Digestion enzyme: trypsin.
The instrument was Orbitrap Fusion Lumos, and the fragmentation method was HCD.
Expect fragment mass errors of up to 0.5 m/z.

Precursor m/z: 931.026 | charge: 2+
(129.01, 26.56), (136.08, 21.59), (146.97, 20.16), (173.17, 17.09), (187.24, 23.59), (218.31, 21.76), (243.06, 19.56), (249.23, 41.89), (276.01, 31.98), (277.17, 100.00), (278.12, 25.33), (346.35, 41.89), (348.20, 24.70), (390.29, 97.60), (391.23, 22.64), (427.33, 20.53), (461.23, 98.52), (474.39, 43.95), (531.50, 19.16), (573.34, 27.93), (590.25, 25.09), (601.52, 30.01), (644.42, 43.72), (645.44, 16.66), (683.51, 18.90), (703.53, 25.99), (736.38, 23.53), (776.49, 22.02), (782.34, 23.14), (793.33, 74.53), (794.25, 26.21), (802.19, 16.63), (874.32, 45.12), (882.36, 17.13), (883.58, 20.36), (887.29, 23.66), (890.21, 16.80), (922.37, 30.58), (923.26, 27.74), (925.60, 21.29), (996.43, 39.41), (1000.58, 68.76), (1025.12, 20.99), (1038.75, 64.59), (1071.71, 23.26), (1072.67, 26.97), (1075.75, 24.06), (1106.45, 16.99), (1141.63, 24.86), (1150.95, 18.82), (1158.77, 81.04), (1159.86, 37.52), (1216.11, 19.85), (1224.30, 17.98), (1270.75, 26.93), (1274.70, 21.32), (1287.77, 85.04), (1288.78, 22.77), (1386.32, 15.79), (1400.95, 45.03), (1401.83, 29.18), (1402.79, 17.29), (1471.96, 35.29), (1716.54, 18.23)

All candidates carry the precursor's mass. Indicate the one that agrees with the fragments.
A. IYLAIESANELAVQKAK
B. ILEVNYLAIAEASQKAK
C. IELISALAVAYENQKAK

Result: A, IYLAIESANELAVQKAK. b and y ions matched: 19 for A, 6 for B and 6 for C.

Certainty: 99%
Labelled peaks:
146.97  y(1)
218.31  y(2)
346.35  y(3)
474.39  y(4)
573.34  y(5)
644.42  y(6)
1000.58  y(9)
1071.71  y(10)
1158.77  y(11)
1287.77  y(12)
1400.95  y(13)
1471.96  y(14)
736.38  y(14)²⁺
793.33  y(15)²⁺
277.17  b(2)
390.29  b(3)
461.23  b(4)
703.53  b(6)
129.01  y(1)-H2O
1141.63  y(11)-NH3
249.23  a(2)
1270.75  b(12)-H2O or y(12)-NH3
922.37  p-H2O²⁺
136.08  imm. Y
391.23  b(3) iso1
645.44  y(6) iso1
1159.86  y(11) iso1
1401.83  y(13) iso1